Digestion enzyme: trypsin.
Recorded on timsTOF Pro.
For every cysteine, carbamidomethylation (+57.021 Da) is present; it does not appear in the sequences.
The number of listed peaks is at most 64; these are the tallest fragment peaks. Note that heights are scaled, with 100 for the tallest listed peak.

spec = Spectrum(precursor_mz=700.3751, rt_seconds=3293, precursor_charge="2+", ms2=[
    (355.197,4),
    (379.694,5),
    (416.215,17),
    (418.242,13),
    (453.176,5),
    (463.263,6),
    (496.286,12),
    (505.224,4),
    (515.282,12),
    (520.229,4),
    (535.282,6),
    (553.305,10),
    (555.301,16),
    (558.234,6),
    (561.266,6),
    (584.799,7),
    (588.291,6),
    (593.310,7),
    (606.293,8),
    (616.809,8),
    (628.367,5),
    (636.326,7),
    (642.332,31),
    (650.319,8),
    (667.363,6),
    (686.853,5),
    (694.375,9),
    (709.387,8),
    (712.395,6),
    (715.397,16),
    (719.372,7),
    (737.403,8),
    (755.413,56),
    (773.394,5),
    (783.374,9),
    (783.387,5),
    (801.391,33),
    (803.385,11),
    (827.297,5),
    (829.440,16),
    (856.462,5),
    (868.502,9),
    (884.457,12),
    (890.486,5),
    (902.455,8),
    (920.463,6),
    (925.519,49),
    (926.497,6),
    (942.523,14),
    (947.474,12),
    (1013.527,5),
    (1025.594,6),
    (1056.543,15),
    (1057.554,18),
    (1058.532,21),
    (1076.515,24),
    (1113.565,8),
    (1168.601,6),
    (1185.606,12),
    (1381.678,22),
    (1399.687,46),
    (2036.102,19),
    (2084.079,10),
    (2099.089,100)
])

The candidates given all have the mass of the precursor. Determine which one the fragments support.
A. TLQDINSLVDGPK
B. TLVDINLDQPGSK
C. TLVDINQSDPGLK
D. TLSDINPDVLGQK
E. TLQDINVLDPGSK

TLQDINSLVDGPK, listed as A. Count the b and y ions that match: 9 for A, 3 for B, 2 for C, 2 for D and 6 for E.

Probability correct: 0.99
Peak labels:
416.215 y4
515.282 y5
553.305 b5-H2O
584.799 y11-NH3^2
593.310 y11^2
628.367 y6
715.397 y7
829.440 y8
942.523 y9
1057.554 y10
1185.606 y11
Further peaks fit a co-eluting peptide: RPLEGM(ox)TFQVGILSHSGVR, 3+, precursor 700.71. Ions: y4 418.242, b4 496.286, y5 555.301, y6 642.332, y7 755.413, b7 801.391, y8 868.502, y9 925.519, b9 1076.515